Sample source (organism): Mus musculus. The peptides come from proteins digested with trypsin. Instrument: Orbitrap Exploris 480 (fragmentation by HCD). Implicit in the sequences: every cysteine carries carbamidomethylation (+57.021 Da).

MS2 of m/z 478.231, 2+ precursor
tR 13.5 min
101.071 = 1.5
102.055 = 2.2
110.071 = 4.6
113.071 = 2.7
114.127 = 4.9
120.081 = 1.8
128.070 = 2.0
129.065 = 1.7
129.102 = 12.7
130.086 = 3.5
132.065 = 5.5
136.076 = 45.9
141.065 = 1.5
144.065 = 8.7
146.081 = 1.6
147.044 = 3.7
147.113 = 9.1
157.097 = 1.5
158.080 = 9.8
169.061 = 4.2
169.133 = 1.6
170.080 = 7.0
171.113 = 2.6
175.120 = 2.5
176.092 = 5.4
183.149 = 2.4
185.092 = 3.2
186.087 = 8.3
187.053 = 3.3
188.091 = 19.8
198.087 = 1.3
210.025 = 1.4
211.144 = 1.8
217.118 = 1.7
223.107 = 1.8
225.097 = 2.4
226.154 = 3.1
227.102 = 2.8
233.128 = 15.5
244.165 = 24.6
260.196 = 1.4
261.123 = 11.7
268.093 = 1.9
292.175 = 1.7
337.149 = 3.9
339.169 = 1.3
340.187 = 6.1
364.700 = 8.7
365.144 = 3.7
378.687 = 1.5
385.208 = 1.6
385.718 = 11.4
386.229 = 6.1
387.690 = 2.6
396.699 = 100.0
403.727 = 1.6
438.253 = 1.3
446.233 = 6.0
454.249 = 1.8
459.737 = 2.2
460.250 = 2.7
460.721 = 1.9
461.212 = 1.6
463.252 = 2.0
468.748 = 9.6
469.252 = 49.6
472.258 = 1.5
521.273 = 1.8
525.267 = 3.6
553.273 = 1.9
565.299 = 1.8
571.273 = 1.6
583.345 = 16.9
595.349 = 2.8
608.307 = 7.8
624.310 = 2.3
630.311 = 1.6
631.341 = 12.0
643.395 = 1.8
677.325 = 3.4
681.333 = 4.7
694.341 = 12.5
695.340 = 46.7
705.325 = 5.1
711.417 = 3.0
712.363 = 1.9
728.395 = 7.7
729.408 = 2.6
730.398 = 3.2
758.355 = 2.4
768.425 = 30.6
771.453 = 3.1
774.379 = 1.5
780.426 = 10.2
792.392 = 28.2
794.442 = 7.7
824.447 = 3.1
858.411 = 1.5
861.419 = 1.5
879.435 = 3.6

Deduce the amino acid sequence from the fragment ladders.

The precursor has m/z 478.231 and charge 2+, which gives a neutral mass of 954.447 Da.

y ions read from the C-terminal end; the starting point is water plus a proton (19.018):
y1 147.113: +128.095 = K
y2 260.196: +113.083 = L/I
y4 521.273: +261.077 = a gap that may be C(+57.02) + T, or M(+15.99) + N (this step gives no order)
y5 608.307: +87.034 = S
y6 695.340: +87.033 = S
y7 792.392: +97.052 = P
Subtract the last y ion from the whole peptide (MH+): 163.06 = Y

What the steps support is YPSS<gap 261.077>LK; they leave the rest open. Read L as L or I.

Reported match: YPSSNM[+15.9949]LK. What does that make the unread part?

- NM[+15.9949]: calculated 261.078, observed 261.077
Its calculated mass is 954.448 Da, and the precursor gives 954.447.

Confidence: near certain, 99%
Ions assigned: 129.102: y1-H2O, 130.086: y1-NH3, 136.076: imm Y, 147.113: y1, 233.128: a2, 260.196: y2, 261.123: b2, 339.169: y6-H2O^2+, 364.700: y7-CH4SO^2+, 387.690: y7-H2O^2+, 396.699: y7^2+, 446.233: p-CH4SO^2+, 521.273: y4, 608.307: y5, 631.341: y6-CH4SO, 677.325: y6-H2O, 695.340: y6, 728.395: y7-CH4SO, 774.379: y7-H2O, 792.392: y7